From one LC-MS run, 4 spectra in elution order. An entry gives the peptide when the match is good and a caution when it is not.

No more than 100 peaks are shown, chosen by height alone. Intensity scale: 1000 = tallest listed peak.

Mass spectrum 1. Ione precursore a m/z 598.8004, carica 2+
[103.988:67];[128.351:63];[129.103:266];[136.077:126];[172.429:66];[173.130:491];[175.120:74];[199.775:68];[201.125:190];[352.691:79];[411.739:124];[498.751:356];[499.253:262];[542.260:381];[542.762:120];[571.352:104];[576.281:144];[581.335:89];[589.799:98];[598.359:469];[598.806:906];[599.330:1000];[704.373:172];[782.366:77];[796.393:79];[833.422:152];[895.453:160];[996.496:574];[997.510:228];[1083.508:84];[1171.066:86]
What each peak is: 175.12 is y1; 576.28 is y5; 704.37 is y6; 352.69 is y6++; 833.42 is y7; 996.50 is y8; 498.75 is y8++; 1083.51 is y9; 542.26 is y9++; 201.13 is b2; 173.13 is a2; 589.80 is precursor-H2O++; 598.81 is precursor++; 136.08 is imm(Y); 499.25 is y8++ iso1; 542.76 is y9++ iso1
Call: ISYEKESANR
Confidence in the match: probable, 95%
Modifications: none

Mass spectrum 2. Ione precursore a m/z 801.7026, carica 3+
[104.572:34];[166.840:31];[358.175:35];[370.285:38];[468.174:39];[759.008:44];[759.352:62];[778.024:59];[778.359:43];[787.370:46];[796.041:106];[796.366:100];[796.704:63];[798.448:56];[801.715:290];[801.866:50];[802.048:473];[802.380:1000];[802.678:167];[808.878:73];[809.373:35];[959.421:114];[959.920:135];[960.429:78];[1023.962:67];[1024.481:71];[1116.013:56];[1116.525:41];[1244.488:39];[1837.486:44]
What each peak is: none made
Call: no reliable match

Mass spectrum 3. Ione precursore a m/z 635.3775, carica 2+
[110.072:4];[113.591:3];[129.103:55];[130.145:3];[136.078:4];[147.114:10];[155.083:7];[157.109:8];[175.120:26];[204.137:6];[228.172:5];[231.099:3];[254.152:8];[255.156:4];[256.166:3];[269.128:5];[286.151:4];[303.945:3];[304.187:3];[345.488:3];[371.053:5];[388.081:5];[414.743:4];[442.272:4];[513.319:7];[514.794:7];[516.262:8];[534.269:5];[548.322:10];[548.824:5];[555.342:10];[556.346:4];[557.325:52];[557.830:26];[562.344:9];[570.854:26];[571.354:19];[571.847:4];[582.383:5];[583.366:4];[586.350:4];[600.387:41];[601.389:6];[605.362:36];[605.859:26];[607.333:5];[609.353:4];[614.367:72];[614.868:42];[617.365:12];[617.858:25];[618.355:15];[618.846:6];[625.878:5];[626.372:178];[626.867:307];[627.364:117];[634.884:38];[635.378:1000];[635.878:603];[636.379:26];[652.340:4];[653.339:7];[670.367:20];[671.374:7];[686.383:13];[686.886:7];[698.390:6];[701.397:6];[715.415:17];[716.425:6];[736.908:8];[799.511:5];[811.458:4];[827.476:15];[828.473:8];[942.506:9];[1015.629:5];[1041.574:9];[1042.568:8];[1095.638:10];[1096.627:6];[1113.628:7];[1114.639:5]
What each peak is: 175.12 is y1; 600.39 is y5; 715.42 is y6; 570.85 is y9++; 286.15 is b2; 555.34 is b4; 670.37 is b5; 1095.64 is b9; 548.32 is b9++; 157.11 is y1-H2O; 583.37 is y5-NH3; 698.39 is y6-NH3; 562.34 is y9-NH3++; 269.13 is b2-NH3; 653.34 is b5-NH3; 626.37 is precursor-H2O++; 626.87 is precursor-NH3++; 635.38 is precursor++; 548.82 is b9++ iso1; 556.35 is b4 iso1; 571.35 is y9++ iso1; 601.39 is y5 iso1; 627.36 is precursor-NH3++ iso1; 635.88 is precursor++ iso1; 636.38 is precursor++ iso2; 671.37 is b5 iso1; 716.43 is y6 iso1
Call: ERLRDQLLAR
Confidence in the match: favoured, 70%

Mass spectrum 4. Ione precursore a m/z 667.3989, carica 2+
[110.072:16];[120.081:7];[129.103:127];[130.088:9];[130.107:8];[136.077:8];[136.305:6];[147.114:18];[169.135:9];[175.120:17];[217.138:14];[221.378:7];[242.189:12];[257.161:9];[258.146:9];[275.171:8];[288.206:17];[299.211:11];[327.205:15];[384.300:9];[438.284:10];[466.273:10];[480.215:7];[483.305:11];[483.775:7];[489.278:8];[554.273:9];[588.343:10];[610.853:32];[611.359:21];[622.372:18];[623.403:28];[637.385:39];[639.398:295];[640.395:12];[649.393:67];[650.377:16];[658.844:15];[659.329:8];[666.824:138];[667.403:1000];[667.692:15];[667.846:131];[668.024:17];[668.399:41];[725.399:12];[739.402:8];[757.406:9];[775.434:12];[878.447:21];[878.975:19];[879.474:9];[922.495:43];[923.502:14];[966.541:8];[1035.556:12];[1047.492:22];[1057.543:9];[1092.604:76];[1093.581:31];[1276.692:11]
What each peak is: 147.11 is y1; 275.17 is y2; 775.43 is y7; 922.50 is y8; 1092.60 is y10; 610.85 is y11++; 242.19 is b2; 299.21 is b3; 129.10 is y1-H2O; 130.09 is y1-NH3; 257.16 is y2-H2O; 258.15 is y2-NH3; 757.41 is y7-H2O; 120.08 is imm(F); 130.11 is y1-H2O iso1; 611.36 is y11++ iso1; 923.50 is y8 iso1
Call: IKGIFSTQAIQK
Confidence in the match: probable, 95%
Modifications: none

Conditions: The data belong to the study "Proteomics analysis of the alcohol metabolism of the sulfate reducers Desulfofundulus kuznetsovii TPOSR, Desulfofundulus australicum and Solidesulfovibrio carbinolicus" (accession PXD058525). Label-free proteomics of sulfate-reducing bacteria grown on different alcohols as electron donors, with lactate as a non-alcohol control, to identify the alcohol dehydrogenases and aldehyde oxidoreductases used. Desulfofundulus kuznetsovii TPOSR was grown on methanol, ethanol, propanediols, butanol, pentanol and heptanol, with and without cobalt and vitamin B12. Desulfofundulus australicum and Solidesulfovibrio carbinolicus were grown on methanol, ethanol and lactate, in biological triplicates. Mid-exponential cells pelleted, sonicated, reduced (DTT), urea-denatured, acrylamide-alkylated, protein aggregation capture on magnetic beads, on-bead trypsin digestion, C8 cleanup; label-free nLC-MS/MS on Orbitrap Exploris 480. Conditions of this sample: material: cells; genotype: wild type; treatment: electron donor: ethanol; dose: 20 mM; medium: sulfate basal medium with cobalt and vitamin B12; time: mid-exponential phase. The digesting enzyme was trypsin. These are HCD spectra acquired on Orbitrap Exploris 480.